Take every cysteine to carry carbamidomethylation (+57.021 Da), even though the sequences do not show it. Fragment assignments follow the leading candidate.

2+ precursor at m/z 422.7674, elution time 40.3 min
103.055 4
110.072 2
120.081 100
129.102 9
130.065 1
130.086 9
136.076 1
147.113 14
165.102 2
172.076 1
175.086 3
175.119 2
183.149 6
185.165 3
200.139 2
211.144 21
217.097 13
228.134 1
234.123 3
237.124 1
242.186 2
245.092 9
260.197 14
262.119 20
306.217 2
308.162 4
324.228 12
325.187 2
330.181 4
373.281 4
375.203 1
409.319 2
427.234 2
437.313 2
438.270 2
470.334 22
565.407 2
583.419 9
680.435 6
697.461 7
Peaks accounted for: 120.081 is Imm-F, 129.102 is y1-H2O, 130.086 is y1-NH3, 147.113 is y1, 183.149 is internal-LP-CO, 200.139 is internal-NL-CO, 211.144 is internal-LP, 228.134 is internal-NL, 234.123 is a2, 242.186 is y2-H2O, 245.092 is b2-NH3, 260.197 is y2, 262.119 is b2, 324.228 is internal-LPL, 325.187 is internal-NLP, 373.281 is y3, 375.203 is b3, 437.313 is internal-LPLI, 438.270 is internal-NLPL, 470.334 is y4, 583.419 is y5, 680.435 is y6-NH3, 697.461 is y6
Best match: FNLPLIK (high)
Elemental formula: C42H69N9O9 | Theoretical neutral mass: 843.5218 Da | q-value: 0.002 | Cleavage: one end was not made by the enzyme | Order not shown by the fragments: none

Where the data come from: Sampled organism(s): Salmo salar. Sample conditions: material: blood serum. The sample was digested using trypsin. Mass spectrometer: Q Exactive. Fragmentation method: HCD.